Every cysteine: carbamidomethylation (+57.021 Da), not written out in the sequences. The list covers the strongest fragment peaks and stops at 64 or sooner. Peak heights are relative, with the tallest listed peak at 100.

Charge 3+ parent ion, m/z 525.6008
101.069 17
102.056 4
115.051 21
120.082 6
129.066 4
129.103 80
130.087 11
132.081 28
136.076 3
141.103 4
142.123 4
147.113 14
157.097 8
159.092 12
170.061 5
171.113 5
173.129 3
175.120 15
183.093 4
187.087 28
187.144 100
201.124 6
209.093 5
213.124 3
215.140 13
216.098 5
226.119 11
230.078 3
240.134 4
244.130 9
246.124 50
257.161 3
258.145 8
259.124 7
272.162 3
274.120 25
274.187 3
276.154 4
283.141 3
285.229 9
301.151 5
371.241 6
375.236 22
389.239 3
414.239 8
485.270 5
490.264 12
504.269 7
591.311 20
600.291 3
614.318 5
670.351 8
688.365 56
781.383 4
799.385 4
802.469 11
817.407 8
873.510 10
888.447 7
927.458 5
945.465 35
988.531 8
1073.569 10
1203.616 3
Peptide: SWLDKGAEPTDTVR 98%
PTMs: none; Formula: C68H107N19O24; Monoisotopic mass: 1573.7736 Da; Precursor mass error: +4.4 ppm; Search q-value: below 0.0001; Precursor neutral mass: 1573.781 Da
Matched peaks: 102.056 imm(E) | 159.092 imm(W) | 175.120 y1 | 246.124 a2 | 257.161 y2-NH3 | 274.120 b2 | 274.187 y2 | 301.151 int. DKG | 375.236 y3 | 414.239 int. LDKG | 490.264 y4 | 591.311 y5 | 670.351 y6-H2O | 688.365 y6 | 817.407 y7 | 888.447 y8 | 927.458 y9-H2O | 945.465 y9 | 1073.569 y10

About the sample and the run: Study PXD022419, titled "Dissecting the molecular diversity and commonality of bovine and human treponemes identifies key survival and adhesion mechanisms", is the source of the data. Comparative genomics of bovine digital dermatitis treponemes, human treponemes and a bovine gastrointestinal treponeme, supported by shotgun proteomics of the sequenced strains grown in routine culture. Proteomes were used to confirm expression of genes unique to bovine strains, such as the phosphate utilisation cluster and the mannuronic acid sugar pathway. The sample: material: cell pellet. The digestion used trypsin. Measurements were performed with Q Exactive as the instrument.